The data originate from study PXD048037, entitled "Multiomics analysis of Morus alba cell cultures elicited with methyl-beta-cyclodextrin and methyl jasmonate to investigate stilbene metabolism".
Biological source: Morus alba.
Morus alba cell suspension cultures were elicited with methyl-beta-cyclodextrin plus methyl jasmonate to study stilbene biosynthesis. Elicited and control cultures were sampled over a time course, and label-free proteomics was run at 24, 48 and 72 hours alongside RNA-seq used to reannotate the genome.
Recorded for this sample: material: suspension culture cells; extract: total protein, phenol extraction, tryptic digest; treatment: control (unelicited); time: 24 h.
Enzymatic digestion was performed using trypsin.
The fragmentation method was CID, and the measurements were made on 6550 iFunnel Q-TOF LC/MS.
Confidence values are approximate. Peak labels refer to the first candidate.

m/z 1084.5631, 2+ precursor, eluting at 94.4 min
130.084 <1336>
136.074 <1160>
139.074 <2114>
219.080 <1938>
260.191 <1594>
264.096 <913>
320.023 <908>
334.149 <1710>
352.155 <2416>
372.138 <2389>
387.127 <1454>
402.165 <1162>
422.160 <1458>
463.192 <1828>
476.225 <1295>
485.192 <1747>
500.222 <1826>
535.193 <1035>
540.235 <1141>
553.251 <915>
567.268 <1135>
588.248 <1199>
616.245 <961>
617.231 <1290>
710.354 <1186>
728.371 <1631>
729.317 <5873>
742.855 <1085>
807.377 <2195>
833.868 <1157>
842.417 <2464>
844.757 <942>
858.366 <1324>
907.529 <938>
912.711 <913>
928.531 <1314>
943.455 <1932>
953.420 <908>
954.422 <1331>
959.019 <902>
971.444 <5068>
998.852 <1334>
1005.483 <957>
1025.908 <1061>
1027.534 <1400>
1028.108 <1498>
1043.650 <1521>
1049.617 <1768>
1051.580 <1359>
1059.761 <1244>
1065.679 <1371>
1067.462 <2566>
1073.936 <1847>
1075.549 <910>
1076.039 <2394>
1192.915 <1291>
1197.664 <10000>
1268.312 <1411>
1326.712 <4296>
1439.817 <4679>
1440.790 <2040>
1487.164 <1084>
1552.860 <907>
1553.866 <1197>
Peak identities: 260.191 (y2+), 1197.664 (y10+), 1326.712 (y11+), 1439.817 (y12+), 1552.860 (y13+), 1027.534 (y18++), 485.192 (b5+), 616.245 (b6+), 729.317 (b7+), 842.417 (b8+), 971.444 (b9+), 130.084 (y1-NH3+), 352.155 (b4-H2O+), 953.420 (b9-H2O+), 954.422 (b9-NH3+), 943.455 (a9+), 1075.549 (parent-H2O++), 1076.039 (parent-NH3++), 1553.866 (y13+ isotope)
Possible peptides:
- NPSADMLLEPEELNLELIK - 90%
Molecular formula: C95H158N22O33S; Precursor mass error: +1.6 ppm; Intensity explained: 45%; Bond coverage: 7 of 18; Source protein: fructokinase (L484_003616, W9RP12); Protein positions: 118-136